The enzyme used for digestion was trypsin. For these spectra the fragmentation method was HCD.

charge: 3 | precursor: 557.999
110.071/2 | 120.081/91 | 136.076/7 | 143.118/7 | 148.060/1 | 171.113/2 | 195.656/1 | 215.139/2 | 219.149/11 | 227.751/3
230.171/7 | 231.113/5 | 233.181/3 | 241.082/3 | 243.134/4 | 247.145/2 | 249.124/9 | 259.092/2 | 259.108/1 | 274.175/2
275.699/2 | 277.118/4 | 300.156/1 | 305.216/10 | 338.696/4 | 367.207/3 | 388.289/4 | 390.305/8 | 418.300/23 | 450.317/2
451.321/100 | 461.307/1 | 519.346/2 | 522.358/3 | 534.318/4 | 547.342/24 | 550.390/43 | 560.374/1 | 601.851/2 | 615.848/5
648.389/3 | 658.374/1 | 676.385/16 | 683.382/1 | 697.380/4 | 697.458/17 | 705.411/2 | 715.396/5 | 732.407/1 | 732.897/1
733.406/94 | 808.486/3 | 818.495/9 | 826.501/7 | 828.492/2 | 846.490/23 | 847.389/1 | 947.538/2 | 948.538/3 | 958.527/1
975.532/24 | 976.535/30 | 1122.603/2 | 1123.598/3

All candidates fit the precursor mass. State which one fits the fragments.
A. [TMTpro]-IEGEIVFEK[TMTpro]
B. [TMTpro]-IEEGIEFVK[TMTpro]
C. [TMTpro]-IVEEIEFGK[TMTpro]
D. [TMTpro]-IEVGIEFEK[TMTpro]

Candidate B, [TMTpro]-IEEGIEFVK[TMTpro].

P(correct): 99%
Explained peaks: 451.321 -> y1 | 550.390 -> y2 | 275.699 -> y2++ | 697.458 -> y3 | 826.501 -> y4 | 418.300 -> b1 | 547.342 -> b2 | 676.385 -> b3 | 733.406 -> b4 | 846.490 -> b5 | 975.532 -> b6 | 1122.603 -> b7 | 808.486 -> y4-H2O | 658.374 -> b3-H2O | 715.396 -> b4-H2O | 390.305 -> a1 | 519.346 -> a2 | 648.389 -> a3 | 705.411 -> a4 | 818.495 -> a5 | 947.538 -> a6 | 143.118 -> internal GI-CO | 171.113 -> internal GI | 215.139 -> internal IE-CO | 219.149 -> internal FV-CO | 241.082 -> internal EE-H2O | 243.134 -> internal IE | 247.145 -> internal FV | 249.124 -> internal EF-CO | 259.092 -> internal EE | 259.108 -> internal EF-H2O | 277.118 -> internal EF | 300.156 -> internal EGI | 120.081 -> imm F | 305.216 -> tag ion